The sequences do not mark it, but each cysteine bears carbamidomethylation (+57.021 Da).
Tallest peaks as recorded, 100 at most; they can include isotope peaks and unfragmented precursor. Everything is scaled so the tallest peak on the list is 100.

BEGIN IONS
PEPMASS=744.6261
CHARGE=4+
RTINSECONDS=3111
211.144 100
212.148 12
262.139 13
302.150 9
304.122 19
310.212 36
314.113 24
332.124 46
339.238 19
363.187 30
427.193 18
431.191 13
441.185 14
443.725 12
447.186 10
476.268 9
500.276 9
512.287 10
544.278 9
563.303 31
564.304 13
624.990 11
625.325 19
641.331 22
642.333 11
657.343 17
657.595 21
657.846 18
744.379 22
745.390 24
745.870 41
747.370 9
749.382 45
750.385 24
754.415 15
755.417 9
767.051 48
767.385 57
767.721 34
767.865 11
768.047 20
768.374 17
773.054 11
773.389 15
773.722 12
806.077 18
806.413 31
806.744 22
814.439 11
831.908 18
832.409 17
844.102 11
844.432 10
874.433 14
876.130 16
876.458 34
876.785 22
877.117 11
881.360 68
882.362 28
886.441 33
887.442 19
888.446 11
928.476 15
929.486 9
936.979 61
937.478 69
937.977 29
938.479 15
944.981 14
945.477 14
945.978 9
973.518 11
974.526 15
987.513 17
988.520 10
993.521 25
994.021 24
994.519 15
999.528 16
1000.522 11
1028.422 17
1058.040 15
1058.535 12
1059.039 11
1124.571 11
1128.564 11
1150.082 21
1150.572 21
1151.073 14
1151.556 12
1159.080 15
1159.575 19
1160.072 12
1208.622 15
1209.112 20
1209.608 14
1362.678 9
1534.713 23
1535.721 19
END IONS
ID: DSFPLVW[Oxidation]ELPLKGDSFELHWSITDK, 90%
PTMs: oxidation on W7 | Elemental formula: C140H203N31O41 | Share of listed intensity explained: 59% | Cleavages seen: 18 of 24 | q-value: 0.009 | Stretches of unproven order: D1-F3, P10-L11, G13-D14, S15-F16, D24-K25
Fragment annotation: y16^2+ M+1 (937.478), y16^2+ (936.979), b3-H2O (332.124), y6 (749.382), internal-PLV (310.212), y22^3+ M+1 (876.458), y7 (886.441), y5 (563.303), y20^3+ M+1 (806.413), y3 (363.187), y16^2+ M+2 (937.977), y17^2+ (993.521), y17^2+ M+1 (994.021), y6 M+1 (750.385), y13 (1534.713), y22^3+ M+2 (876.785), b6-H2O (641.331), y20^3+ M+2 (806.744), y22^4+ M+1 (657.595), y19-H2O^2+ (1150.082), y19^2+ M+1 (1159.575), y16^3+ M+1 (625.325), internal-PLK (339.238), y7 M+1 (887.442), y13 M+1 (1535.721), y22^4+ M+2 (657.846), y20^3+ (806.077), y14^2+ (831.908), y14^2+ M+1 (832.409), y22^4+ (657.343), y22^3+ (876.130), y8 (999.528), y17^2+ M+2 (994.519), y19^2+ (1159.080), y16-NH3^2+ (928.476), internal-PLVW[Oxidation]EL (754.415), y19^3+ M+1 (773.389), y16^2+ M+3 (938.479), y18^2+ (1058.040), y20^2+ (1208.622), internal-VW[Oxidation]E (431.191), y2 (262.139), y5 M+1 (564.304), y18^2+ M+1 (1058.535), y7^2+ (443.725), y19^2+ M+2 (1160.072), y19^3+ M+2 (773.722), y16^3+ (624.990), b6-H2O M+1 (642.333), y19^3+ (773.054), y18^2+ M+2 (1059.039), y13^2+ (767.865), y9 (1128.564), y7 M+2 (888.446), y22^3+ M+3 (877.117), internal-PLVW[Oxidation] (512.287), b4 (447.186), internal-PLVW[Oxidation]EL M+1 (755.417), internal-LVW[Oxidation]E (544.278), y11 (1362.678), y4 (476.268)

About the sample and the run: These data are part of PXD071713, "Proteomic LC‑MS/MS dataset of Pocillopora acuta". Sample organism: Pocillopora acuta. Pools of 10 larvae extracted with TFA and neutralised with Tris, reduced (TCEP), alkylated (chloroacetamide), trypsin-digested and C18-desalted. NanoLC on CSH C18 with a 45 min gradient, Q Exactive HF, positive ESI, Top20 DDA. Digestion enzyme: trypsin. Instrument: Q Exactive HF, HCD.